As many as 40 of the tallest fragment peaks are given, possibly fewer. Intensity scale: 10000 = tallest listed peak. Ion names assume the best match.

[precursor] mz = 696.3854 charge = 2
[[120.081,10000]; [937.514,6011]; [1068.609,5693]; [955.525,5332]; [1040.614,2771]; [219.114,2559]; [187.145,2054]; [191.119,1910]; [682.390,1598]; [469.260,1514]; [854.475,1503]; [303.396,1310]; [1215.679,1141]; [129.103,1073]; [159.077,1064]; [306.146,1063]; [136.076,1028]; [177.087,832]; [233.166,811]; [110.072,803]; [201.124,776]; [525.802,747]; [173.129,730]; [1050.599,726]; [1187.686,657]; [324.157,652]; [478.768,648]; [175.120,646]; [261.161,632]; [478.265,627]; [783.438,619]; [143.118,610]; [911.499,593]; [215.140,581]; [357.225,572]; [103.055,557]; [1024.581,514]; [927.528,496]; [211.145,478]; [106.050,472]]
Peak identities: y1 at 106.050, imm(F) at 120.081, y2-H2O at 159.077, a2 at 173.129, y2 at 177.087, int. TI-CO at 187.145, int. FA-CO at 191.119, b2 at 201.124, int. PL at 211.145, int. TI at 215.140, int. FA at 219.114, int. IF-CO at 233.166, int. IF at 261.161, y3-H2O at 306.146, y3 at 324.157, b3 at 357.225, b9-H2O++ at 469.260, b9++ at 478.265, b9++ isotope at 478.768, b10-H2O++ at 525.802, b6 at 682.390, b7 at 783.438, b8 at 854.475, a9 at 927.528, b9-H2O at 937.514, b9 at 955.525, a10 at 1040.614, b10-H2O at 1050.599, b10 at 1068.609, a11 at 1187.686, b11 at 1215.679
Hits:
* SIRPLDTATIFAS (secure)
Calculated mass: 1390.7456 Da
Precursor error: +7.6 ppm
Bonds covered: 9 of 12
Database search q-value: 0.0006
Protein match: Pyruvate dehydrogenase E1 component subunit beta, mitochondrial (Pdhb, Q7K5K3)
Protein's organism: Drosophila melanogaster
Neutral mass: 1390.756 Da

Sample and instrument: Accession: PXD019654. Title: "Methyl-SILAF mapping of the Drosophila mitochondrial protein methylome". Source species: Drosophila melanogaster. Larvae grown on holidic food with light or isotope-labelled serine; total larval proteins reduced, alkylated, trypsin-digested, desalted on C18; LC-MS/MS on Q Exactive HF. Proteolysis was carried out with trypsin. The method of fragmentation was HCD.